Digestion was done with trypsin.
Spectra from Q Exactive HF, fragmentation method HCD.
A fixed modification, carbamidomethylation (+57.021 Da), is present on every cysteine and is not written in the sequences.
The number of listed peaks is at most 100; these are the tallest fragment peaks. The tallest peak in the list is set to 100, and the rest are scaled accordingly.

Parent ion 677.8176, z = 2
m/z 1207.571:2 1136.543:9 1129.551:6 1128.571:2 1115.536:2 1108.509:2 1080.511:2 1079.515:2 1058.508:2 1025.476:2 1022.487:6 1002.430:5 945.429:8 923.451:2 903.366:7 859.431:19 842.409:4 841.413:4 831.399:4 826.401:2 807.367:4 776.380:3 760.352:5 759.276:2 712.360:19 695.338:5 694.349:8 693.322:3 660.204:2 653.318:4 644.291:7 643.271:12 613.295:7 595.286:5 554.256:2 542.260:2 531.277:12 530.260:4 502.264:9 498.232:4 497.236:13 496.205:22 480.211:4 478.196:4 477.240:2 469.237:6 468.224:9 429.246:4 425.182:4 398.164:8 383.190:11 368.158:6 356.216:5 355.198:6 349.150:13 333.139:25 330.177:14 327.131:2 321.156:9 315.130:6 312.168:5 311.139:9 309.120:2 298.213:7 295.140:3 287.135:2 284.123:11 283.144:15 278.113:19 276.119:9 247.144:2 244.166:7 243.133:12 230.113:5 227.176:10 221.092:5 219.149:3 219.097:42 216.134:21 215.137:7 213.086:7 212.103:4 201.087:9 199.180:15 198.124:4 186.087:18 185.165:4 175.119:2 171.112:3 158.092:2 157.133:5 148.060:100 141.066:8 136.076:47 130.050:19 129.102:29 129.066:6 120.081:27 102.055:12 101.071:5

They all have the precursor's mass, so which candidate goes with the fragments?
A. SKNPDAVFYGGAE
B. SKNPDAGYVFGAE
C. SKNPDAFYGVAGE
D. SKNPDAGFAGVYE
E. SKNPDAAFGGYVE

Answer: A
Looking at matched b and y ions, we get 16 for A, 11 for B, 10 for C, 8 for D and 10 for E.

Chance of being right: 99%
Assigned peaks: {"y1": 148.060, "y2": 219.097, "y3": 276.119, "y4": 333.139, "y5": 496.205, "y6": 643.271, "b2": 216.134, "b3": 330.177, "b5": 542.260, "b6": 613.295, "b7": 712.360, "b8": 859.431, "b9": 1022.487, "b10": 1079.515, "b11": 1136.543, "b12": 1207.571, "y1-18": 130.050, "y2-18": 201.087, "y4-18": 315.130, "y5-18": 478.196, "b2-18": 198.124, "b3-18": 312.168, "b6-18": 595.286, "b7-18": 694.349, "b7-17": 695.338, "b8-18": 841.413, "b8-17": 842.409, "int. GA-28": 101.071, "int. GA": 129.066, "int. AV": 171.112, "int. GGA": 186.087, "int. NP": 212.103, "int. PD": 213.086, "int. VF-28": 219.149, "int. YG": 221.092, "int. VF": 247.144, "int. YGG": 278.113, "int. FY-28": 283.144, "int. PDA": 284.123, "int. FY": 311.139, "int. NPD": 327.131, "int. YGGA": 349.150, "int. FYG": 368.158, "int. PDAV": 383.190, "int. NPDA": 398.164, "int. FYGG": 425.182, "int. PDAVF": 530.260, "int. PDAVFY": 693.322, "imm. E": 102.055, "imm. F": 120.081, "imm. Y": 136.076, "b10+i": 1080.511}